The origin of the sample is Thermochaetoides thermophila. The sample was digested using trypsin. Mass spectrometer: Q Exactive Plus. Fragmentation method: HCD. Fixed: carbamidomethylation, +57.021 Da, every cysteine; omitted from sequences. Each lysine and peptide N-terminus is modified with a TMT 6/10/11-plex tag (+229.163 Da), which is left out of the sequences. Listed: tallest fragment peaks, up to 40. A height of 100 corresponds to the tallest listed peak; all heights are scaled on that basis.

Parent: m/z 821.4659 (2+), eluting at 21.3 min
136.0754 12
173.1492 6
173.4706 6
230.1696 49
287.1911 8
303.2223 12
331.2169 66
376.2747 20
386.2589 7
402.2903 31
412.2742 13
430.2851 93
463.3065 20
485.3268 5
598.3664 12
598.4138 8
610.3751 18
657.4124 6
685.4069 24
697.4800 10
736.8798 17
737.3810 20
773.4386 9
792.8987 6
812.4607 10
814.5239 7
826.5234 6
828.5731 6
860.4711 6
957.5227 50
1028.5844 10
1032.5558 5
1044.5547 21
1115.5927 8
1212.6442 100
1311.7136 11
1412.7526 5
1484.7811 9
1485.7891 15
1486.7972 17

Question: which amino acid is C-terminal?
Lysine, i.e. K.

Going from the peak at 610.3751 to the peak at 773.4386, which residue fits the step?
A difference of 163.0635 is observed; it matches tyrosine (Y), residue mass 163.0633.

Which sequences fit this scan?
TVPASPSYFSK - almost certain, 99%

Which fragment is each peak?
y1 = 376.2747; y2 = 463.3065; y3 = 610.3751; y4 = 773.4386; y5 = 860.4711; y6 = 957.5227; y7 = 1044.5547; y8 = 1115.5927; y9 = 1212.6442; y10 = 1311.7136; b1 = 331.2169; b2 = 430.2851; b5 = 685.4069; b8 = 1032.5558; b2-H2O = 412.2742; a1 = 303.2223; a2 = 402.2903; a5 = 657.4124; precursor-H2O++ = 812.4607; immonium Y = 136.0754; cleaved tag = 230.1696

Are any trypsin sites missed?
No, none.

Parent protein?
Small ribosomal subunit protein uS9m (CTHT_0067870, G0SGX1, Chaetomium thermophilum), residues 81 to 91.

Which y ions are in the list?
y1, y2, y3, y4, y5, y6, y7, y8, y9 and y10.